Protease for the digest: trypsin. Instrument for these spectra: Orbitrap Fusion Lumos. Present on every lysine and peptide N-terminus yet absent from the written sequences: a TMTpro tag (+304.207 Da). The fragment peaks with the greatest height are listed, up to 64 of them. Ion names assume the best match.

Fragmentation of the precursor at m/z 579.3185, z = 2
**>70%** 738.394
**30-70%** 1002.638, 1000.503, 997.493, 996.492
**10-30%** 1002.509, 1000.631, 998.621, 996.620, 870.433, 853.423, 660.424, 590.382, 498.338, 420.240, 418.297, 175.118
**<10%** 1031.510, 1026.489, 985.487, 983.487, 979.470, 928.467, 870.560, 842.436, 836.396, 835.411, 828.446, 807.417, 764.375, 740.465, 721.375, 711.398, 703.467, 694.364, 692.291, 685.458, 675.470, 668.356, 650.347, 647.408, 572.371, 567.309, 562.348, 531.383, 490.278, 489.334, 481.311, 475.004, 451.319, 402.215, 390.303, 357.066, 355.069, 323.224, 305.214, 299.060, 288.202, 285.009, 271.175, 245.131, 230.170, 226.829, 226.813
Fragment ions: 175.118: y1, 288.202: y2, 490.278: y4, 738.394: y6, 420.240: b1, 567.309: b2, 668.356: b3, 870.433: b5, 271.175: y2-NH3, 402.215: y3-NH3, 650.347: b3-H2O, 721.375: b4-H2O, 842.436: a5, 305.214: tag ion
Leading candidate: N[Deamidated]FTAMLR
Match probability: 0.95
Could also be: none found
Modified residues: deamidation on N1
Molecular formula: C45[13C]7H85N11[15N]2O14S
Theoretical neutral mass: 1156.6235 Da
Matched intensity: 31%
Bonds covered: 5 of 6
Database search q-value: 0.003
Observed mass: 1156.622 Da
Order not shown by the fragments: A4-M5